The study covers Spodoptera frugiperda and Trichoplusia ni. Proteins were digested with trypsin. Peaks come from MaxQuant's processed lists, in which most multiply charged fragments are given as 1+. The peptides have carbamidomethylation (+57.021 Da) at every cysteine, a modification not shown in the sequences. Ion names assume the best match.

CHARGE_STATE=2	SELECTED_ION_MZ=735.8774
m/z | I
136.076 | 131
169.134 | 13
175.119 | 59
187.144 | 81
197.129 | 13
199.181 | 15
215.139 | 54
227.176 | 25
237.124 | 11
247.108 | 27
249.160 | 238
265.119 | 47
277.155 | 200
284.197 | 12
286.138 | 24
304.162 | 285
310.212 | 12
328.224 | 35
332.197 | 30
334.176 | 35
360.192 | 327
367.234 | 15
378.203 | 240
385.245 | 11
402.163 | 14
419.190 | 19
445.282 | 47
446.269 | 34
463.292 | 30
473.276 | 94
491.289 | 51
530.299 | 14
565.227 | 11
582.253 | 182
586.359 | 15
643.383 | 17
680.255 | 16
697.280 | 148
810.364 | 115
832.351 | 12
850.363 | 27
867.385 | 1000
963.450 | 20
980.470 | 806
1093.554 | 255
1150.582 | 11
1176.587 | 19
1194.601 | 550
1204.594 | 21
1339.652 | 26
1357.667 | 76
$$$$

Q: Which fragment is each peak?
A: 136.076 -> immonium Y; 175.119 -> y(1); 187.144 -> TI-CO internal; 197.129 -> TI-H2O internal; 199.181 -> IL-CO internal; 215.139 -> TI internal; 227.176 -> IL internal; 237.124 -> YT-CO internal; 247.108 -> YT-H2O internal; 249.160 -> a(2); 265.119 -> YT internal; 277.155 -> b(2); 284.197 -> ILG internal; 286.138 -> GID internal; 304.162 -> y(2); 310.212 -> TIL-H2O internal; 328.224 -> TIL internal; 360.192 -> b(3)-H2O; 378.203 -> b(3); 385.245 -> TILG internal; 402.163 -> y(3)-NH3; 419.190 -> y(3); 463.292 -> a(4); 473.276 -> b(4)-H2O; 491.289 -> b(4); 565.227 -> y(4)-NH3; 582.253 -> y(4); 586.359 -> b(5)-H2O; 643.383 -> b(6)-H2O; 680.255 -> y(5)-NH3; 697.280 -> y(5); 810.364 -> y(6); 850.363 -> y(7)-NH3; 867.385 -> y(7); 963.450 -> y(8)-NH3; 980.470 -> y(8); 1093.554 -> y(9); 1176.587 -> y(10)-H2O; 1194.601 -> y(10); 1339.652 -> y(11)-H2O; 1357.667 -> y(11)

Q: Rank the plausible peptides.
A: IYTILGIDYDER
Confidence in the match: high

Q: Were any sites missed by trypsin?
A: Missed sites: 0.

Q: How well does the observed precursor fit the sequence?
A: Compared with the calculated m/z (735.8774), the error amounts to 0.0 ppm.

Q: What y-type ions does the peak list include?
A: y1, y2, y3, y4, y5, y6, y7, y8, y9, y10 and y11.